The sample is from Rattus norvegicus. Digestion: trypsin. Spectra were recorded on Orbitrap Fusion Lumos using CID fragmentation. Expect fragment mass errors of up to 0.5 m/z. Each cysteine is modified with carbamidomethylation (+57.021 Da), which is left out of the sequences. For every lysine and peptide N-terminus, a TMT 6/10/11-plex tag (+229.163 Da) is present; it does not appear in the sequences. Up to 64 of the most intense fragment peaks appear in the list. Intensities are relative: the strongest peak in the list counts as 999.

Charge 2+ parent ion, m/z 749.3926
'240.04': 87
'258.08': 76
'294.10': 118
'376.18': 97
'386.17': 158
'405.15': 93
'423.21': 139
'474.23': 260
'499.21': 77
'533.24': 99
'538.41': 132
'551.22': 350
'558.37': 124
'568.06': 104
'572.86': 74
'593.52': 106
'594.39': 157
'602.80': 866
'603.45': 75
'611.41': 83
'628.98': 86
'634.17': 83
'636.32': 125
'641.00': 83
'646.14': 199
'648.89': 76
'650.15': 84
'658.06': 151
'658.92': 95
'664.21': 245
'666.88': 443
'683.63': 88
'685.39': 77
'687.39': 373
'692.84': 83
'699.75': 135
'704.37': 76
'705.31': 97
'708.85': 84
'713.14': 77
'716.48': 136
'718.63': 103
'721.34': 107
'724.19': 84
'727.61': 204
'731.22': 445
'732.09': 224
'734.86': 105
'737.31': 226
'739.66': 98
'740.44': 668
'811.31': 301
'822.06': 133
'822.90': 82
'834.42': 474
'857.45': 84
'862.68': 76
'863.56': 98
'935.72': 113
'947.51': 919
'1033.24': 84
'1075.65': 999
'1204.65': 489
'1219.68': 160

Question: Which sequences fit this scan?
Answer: {"TNLEFLQEQF": "near certain"}

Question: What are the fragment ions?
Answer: 294.10 = y2, 405.15 = y3-H2O, 423.21 = y3, 533.24 = y4-H2O, 551.22 = y4, 558.37 = b3, 664.21 = y5, 687.39 = b4, 740.44 = precursor-H2O++, 811.31 = y6, 834.42 = b5, 947.51 = b6, 1075.65 = b7, 1204.65 = b8